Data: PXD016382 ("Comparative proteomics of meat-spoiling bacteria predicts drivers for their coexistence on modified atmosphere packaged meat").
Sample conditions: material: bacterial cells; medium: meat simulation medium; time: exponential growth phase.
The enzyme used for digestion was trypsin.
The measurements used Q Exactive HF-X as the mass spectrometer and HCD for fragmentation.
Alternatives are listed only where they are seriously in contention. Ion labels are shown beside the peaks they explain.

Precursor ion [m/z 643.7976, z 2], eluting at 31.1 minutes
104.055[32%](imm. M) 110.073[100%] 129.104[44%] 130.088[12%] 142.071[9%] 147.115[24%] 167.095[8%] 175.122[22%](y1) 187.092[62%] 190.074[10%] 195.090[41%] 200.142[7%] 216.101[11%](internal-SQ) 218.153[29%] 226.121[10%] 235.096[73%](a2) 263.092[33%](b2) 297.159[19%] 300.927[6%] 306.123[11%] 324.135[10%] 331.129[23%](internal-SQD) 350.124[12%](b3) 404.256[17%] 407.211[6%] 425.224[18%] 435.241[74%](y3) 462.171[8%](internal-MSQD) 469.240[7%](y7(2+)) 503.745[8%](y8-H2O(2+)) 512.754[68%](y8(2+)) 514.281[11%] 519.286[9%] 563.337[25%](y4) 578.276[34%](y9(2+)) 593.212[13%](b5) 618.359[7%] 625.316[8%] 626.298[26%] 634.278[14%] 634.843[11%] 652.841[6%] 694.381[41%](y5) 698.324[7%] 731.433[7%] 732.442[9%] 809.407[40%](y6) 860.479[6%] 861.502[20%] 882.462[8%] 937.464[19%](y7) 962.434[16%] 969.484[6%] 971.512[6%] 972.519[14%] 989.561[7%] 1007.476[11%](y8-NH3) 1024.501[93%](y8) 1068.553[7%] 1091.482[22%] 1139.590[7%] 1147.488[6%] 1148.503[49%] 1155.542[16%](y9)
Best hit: MMSQDMKPYR
Confidence: almost certain
PTMs: none
Chemical formula: C53H87N15O16S3
Precursor error: +14.7 ppm
Intensity explained: 47%
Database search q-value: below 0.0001
Stretches of unproven order: P8-Y9